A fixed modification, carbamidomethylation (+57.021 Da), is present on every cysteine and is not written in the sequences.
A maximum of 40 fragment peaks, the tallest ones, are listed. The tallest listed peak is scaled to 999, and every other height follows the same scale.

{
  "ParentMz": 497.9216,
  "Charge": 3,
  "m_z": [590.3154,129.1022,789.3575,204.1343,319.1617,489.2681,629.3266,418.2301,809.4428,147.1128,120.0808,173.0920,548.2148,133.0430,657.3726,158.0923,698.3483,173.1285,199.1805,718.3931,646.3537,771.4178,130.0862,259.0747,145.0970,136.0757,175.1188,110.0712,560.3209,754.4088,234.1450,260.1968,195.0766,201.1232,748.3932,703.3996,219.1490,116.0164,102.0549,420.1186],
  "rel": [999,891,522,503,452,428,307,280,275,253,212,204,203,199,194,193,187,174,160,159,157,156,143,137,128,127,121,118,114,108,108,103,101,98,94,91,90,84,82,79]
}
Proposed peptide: AGIKSGDCITAVDGK
Reliability: 99%
Modifications: only the fixed ones; Precursor mass error: +2.1 ppm; Cleavages seen: 8 of 14; Neutral mass: 1490.743 Da
Ions assigned:
  590.3154 y6
  129.1022 y1-H2O
  789.3575 b8
  204.1343 y2
  319.1617 y3
  489.2681 y5
  629.3266 b7
  418.2301 y4
  147.1128 y1
  173.0920 internal-TA
  133.0430 imm(C(cam))
  130.0862 y1-NH3
  145.0970 internal-TA-CO
  703.3996 y7
  420.1186 internal-SGDC

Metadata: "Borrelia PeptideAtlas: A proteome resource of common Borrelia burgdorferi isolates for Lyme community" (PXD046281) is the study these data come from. Sample from Borreliella burgdorferi. Recorded for this sample: run type: fraction series; strain: B31-5A4; extract: total proteome, high pH reversed-phase fractionation; fraction: fraction 11.